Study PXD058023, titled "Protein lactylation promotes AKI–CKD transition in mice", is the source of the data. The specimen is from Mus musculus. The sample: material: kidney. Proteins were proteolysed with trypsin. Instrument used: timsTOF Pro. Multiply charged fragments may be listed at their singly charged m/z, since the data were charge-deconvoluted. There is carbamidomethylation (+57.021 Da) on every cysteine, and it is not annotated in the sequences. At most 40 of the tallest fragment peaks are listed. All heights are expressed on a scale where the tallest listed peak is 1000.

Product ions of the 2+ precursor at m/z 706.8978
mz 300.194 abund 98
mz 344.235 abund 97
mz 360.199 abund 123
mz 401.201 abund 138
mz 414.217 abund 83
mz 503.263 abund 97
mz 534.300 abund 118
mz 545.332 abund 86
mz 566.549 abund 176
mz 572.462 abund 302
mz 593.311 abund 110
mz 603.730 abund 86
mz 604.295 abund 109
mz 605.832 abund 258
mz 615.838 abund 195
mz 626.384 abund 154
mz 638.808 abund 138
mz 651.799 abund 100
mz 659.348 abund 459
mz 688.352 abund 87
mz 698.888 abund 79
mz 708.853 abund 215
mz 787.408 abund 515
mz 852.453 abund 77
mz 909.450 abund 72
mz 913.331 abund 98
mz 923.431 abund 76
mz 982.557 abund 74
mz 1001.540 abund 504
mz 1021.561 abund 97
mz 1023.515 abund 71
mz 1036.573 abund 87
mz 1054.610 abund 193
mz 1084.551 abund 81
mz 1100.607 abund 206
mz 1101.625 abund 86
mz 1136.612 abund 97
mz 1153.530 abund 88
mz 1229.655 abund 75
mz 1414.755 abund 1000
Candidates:
1. ALQVK(+86.04)QDLAQGR - fairly high, 90%
Mods: hydroxyisobutyrylation on K5
Formula: C60H105N19O20
Precursor error: +1.9 ppm
Protein match: FERM, ARHGEF and pleckstrin domain-containing protein 1 (Farp1, F8VPU2)
Position in protein: 137-148
Protein's organism: Mus musculus
Measured neutral mass: 1411.781 Da
Specificity: one end was not made by the enzyme
Residues the ladder does not order: A1-Q3, D7-L8, Q10-R12
Peaks accounted for:
360.199	y3
605.832	y10-H2O(2+)
626.384	b5
659.348	y6
787.408	y7
852.453	b7-NH3
982.557	b8
1001.540	y8
1036.573	b9-NH3
1100.607	y9